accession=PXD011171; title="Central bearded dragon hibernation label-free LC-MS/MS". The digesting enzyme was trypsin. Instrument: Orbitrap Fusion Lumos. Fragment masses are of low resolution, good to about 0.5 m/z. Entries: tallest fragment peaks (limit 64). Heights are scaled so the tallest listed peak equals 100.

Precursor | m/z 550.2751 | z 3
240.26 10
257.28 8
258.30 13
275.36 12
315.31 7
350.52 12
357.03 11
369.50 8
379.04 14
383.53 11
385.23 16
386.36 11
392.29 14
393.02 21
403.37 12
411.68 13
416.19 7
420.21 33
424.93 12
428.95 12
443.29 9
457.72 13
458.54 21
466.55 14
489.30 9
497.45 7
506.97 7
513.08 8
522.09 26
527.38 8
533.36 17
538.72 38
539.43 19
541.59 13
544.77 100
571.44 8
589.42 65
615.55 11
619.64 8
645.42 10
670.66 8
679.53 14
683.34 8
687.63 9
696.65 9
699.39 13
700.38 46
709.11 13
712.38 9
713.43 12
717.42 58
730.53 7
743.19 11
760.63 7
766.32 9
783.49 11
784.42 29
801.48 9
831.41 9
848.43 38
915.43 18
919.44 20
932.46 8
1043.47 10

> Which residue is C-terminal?
Lysine, K.

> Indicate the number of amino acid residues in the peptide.
A total of 13 residues.

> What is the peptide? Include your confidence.
QKKESEAMQWQQK, probability 0.99

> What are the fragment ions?
y3 403.37 | y4 589.42 | y5 717.42 | y6 848.43 | y6(2+) 424.93 | y7 919.44 | b3 385.23 | b6 730.53 | b7 801.48 | b8 932.46 | y5-18 699.39 | y5-17 700.38 | y6-17 831.41 | b6-18 712.38 | b7-18(2+) 392.29 | b8-18(2+) 457.72

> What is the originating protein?
Moesin (MSN, A0ABM5EVX4), residues 436 to 448.

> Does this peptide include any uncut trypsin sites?
2 found, after K2 and K3.